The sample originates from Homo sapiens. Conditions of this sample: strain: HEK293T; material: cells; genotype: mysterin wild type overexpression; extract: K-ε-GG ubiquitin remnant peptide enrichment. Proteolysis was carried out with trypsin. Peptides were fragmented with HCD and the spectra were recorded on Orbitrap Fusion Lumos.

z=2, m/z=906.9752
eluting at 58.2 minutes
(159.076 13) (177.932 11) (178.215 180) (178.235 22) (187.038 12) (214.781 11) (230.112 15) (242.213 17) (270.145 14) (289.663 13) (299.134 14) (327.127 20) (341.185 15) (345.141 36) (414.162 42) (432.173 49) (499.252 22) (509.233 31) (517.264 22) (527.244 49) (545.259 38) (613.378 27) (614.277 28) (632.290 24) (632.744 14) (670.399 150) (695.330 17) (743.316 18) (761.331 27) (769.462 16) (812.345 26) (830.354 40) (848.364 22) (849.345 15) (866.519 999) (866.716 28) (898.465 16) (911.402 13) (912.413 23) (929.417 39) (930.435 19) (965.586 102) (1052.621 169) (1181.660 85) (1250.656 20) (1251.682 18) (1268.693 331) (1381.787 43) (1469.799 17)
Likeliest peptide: SAADSISESVPVGPK[GG]VR (confidence 99%)
Elemental formula: C76H129N23O28; Precursor mass error: -1.0 ppm; Cleavages seen: 12 of 16; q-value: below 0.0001; Protein: Ubiquitin carboxyl-terminal hydrolase 5 (USP5, P45974); Protein positions: 779-795; Stretches of unproven order: S1-A2, P14-R17
Assignments:
* 866.519 = y7
* 1268.693 = y11
* 1052.621 = y9
* 670.399 = y5
* 965.586 = y8
* 1181.660 = y10
* 527.244 = b6-H2O
* 432.173 = b5
* 1381.787 = y12
* 414.162 = b5-H2O
* 830.354 = b9-H2O
* 929.417 = b10-H2O
* 545.259 = b6
* 345.141 = b4
* 614.277 = b7-H2O
* 613.378 = y4
* 761.331 = b8
* 632.290 = b7
* 517.264 = a6
* 848.364 = b9
* 327.127 = b4-H2O
* 743.316 = b8-H2O
* 1251.682 = y11-NH3
* 898.465 = precursor-NH3 2+
* 769.462 = y6
* 230.112 = b3
* 159.076 = b2